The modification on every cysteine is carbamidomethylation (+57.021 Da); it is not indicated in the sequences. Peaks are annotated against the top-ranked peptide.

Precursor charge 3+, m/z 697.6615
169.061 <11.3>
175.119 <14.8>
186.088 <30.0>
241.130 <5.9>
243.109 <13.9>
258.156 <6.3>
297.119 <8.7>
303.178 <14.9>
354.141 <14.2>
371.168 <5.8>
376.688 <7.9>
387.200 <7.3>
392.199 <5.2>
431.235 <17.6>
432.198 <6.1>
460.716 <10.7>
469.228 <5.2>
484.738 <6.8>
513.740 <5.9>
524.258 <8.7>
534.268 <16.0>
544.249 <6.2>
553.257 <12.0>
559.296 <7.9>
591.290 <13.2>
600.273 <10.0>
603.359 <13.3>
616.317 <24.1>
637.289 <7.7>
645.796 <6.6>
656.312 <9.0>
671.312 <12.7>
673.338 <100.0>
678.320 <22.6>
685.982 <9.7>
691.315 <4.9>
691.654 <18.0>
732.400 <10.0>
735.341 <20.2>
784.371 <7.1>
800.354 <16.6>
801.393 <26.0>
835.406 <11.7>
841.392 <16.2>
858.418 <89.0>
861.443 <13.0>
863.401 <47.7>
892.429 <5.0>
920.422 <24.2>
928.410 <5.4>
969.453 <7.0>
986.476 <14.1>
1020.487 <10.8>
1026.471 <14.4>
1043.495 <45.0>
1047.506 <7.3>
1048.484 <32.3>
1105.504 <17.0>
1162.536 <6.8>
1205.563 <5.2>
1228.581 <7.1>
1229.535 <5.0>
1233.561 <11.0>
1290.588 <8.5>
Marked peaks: 175.12 [y1 +R], 303.18 [y2 +Q], 431.24 [y3 +Q], 559.30 [y4 +Q], 616.32 [y5 +G], 673.34 [y6 +G], 801.39 [y7 +Q], 858.42 [y8 +G], 986.48 [y9 +Q], 1043.50 [y10 +G], 1228.58 [y12 +GQ], 258.16 [b2 +TR], 387.20 [b3 +E], 534.27 [b4 +F], 591.29 [b5 +G], 678.32 [b6 +S], 735.34 [b7 +G], 863.40 [b8 +Q], 920.42 [b9 +G], 460.72 [b9++], 1048.48 [b10 +Q], 1105.50 [b11 +G], 553.26 [b11++], 1233.56 [b12 +Q], 1290.59 [b13 +G], 645.80 [b13++], 656.31 [y6-NH3], 784.37 [y7-NH3], 841.39 [y8-NH3], 969.45 [y9-NH3], 1026.47 [y10-NH3], 513.74 [y10-NH3++], 241.13 [b2-NH3], 544.25 [b11-H2O++], 835.41 [a8], 892.43 [a9], 1020.49 [a10], 1205.56 [a12], 691.65 [precursor-H2O+++], 186.09 [int GQ], 243.11 [int GQG], 371.17 [int GQGQ]
Putative peptide: TREFGSGQGQGQGQGGQQQR, confident, 99%
Modifications: none
Molecular formula: C82H131N33O32
Calculated monoisotopic mass: 2089.9638 Da
Error: -0.5 ppm
Matched intensity: 80%
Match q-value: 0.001
From protein: LD07162p (vig, Q9V426)
Protein positions: 134-153
Stretches of unproven order: T1-R2

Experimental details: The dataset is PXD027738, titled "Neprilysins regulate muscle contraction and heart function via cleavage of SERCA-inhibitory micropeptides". The origin of the sample is Drosophila melanogaster. Conditions of this sample: material: third instar larvae; genotype: mef2-Gal4 > UAS-Nep4A::roGFP (muscle overexpression of GFP-tagged Nep4); treatment: bait: Nep4A::roGFP; extract: anti-GFP pull-down, on-bead tryptic digest. Digestion was done with trypsin. Spectrometer: Q Exactive.